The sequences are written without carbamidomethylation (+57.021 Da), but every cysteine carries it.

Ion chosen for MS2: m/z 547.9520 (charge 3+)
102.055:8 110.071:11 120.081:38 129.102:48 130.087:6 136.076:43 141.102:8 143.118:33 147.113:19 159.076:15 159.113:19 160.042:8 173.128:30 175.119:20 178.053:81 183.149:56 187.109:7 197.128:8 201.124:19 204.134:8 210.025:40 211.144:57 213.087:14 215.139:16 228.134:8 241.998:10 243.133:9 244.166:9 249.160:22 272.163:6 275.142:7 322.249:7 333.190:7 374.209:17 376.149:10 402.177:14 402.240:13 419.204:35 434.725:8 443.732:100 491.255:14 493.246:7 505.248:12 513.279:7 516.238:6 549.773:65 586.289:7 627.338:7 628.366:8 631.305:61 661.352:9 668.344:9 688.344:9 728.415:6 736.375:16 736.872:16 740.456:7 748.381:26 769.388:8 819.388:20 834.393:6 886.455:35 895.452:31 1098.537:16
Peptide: GLPLYPDPCRAPGTK
Reliability: fairly high
Elemental formula: C73H116N20O21S; Precursor mass error: -0.2 ppm; Share of listed intensity explained: 43%; Cleavages seen: 6 of 14; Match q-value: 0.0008; Observed mass: 1640.834 Da; Order not fixed by the main ion series: G1-L2, P3-L4, P6-D7, P8-A11, P12-T14
Explained peaks: 443.732 -> y8²⁺, 549.773 -> y10²⁺, 631.305 -> y11²⁺, 129.102 -> y1-H2O, 136.076 -> imm. Y, 886.455 -> y8, 143.118 -> a2, 748.381 -> b14²⁺, 147.113 -> y1, 374.209 -> int. PLY, 736.872 -> y13²⁺ iso1, 1098.537 -> y10, 736.375 -> y13²⁺, 491.255 -> y13³⁺, 402.240 -> y4, 376.149 -> int. YPD, 434.725 -> y8-H2O²⁺, 228.134 -> y5-H2O²⁺, 586.289 -> int. PLYPD, 130.087 -> y1-NH3

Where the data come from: The sample was prepared from Mus musculus. The sample: material: keratinocytes; genotype: Cre-inducible TurboID-MAP3K1 transgenic. The peptides come from proteins digested with trypsin. Acquisition: HCD on Orbitrap Eclipse.